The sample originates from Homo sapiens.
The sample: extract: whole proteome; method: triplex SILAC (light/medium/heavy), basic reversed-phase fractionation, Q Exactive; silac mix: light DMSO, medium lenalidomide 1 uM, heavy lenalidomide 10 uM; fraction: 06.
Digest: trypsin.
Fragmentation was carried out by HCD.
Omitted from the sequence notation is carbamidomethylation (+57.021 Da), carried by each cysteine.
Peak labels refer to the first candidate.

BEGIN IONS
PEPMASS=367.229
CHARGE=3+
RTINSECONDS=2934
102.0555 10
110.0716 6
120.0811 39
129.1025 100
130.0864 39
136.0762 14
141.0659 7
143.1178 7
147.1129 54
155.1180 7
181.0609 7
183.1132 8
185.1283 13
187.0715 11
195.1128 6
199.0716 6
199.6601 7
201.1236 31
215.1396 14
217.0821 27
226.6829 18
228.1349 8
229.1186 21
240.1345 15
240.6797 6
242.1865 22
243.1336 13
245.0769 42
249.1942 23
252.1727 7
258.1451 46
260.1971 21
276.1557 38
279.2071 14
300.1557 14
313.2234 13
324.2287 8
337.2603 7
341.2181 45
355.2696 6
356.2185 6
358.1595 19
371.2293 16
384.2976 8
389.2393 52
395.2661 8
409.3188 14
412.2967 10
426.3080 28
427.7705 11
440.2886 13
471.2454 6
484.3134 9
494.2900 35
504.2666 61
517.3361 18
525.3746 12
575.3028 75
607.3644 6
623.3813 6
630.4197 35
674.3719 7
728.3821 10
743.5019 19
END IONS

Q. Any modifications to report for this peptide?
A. No modifications to list.

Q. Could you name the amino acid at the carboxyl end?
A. Lysine [K].

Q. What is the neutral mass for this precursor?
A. 1098.665 Da, calculated as (m/z − 1.00728) × 3.

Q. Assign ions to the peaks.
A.
y1 +K	147.1129
y2 +E	276.1557
y3 +L	389.2393
y4 +D	504.2666
y5 +A	575.3028
y6 +V	674.3719
b2 +LK	242.1865
b3 +L	355.2696
b4 +A	426.3080
b5 +V	525.3746
y1-H2O	129.1025
y1-NH3	130.0864
y2-H2O	258.1451
y3-H2O	371.2293
y7-NH3	728.3821
b3-H2O	337.2603
internal-ADL	300.1557
internal-KLA	313.2234
internal-DLE	358.1595
imm E	102.0555

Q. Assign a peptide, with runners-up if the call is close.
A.
1. LKLAVADLEK, 99%

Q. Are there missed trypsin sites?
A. 1 in total, after K2.

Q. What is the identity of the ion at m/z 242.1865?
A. You are looking at b2 at m/z 242.1865, which corresponds to the first 2 residues (LK), charge 1+.

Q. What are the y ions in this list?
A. y1, y2, y3, y4, y5 and y6.

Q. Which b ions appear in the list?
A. b2, b3, b4 and b5.